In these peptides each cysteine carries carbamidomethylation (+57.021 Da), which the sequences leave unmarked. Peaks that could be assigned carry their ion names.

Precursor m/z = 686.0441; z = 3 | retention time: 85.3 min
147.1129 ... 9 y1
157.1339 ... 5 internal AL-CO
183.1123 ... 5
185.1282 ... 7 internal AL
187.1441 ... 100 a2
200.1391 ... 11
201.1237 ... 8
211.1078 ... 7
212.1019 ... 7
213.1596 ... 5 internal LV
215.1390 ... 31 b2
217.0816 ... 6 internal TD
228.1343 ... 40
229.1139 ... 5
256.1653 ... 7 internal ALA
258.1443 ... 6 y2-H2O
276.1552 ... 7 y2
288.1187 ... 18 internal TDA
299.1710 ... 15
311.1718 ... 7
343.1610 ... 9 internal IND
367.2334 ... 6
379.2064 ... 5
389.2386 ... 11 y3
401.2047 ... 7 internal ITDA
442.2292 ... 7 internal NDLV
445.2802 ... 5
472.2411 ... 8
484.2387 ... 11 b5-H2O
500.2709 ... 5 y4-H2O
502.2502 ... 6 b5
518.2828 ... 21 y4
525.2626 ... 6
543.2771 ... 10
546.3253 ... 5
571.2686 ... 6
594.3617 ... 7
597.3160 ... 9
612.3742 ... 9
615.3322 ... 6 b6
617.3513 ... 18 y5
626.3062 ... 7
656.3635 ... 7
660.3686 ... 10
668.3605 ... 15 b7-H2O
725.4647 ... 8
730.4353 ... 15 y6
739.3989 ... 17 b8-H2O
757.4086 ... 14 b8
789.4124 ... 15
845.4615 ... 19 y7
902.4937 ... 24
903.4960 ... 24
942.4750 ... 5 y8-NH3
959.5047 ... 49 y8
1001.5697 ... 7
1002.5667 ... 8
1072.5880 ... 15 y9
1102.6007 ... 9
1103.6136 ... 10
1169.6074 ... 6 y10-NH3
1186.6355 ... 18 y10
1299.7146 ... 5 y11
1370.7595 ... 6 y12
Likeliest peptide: TITDALAALNINDLVELEK
Certainty: 0.99
Molecular formula: C90H154N22O32; Calculated mass: 2055.1100 Da; Explained intensity: 61%; Protein's organism: Psylliodes chrysocephalus; Neutral mass: 2055.110 Da; Residues the ladder does not order: T1-I2, T3-A5
Probable second peptide in the scan: VQALTVIVQTVIENTGGALK (3+), giving b2 228.1343, b3 299.1710, y5 445.2802, y6 546.3253, b6 612.3742, y7 660.3686, y8 789.4124, y9 902.4937

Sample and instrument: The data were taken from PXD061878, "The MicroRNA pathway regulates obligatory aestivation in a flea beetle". Organism: Psylliodes chrysocephalus. Sample details: material: whole body, adult females (pool of 4). Enzyme: trypsin. MS/MS on Q Exactive, fragmentation by HCD.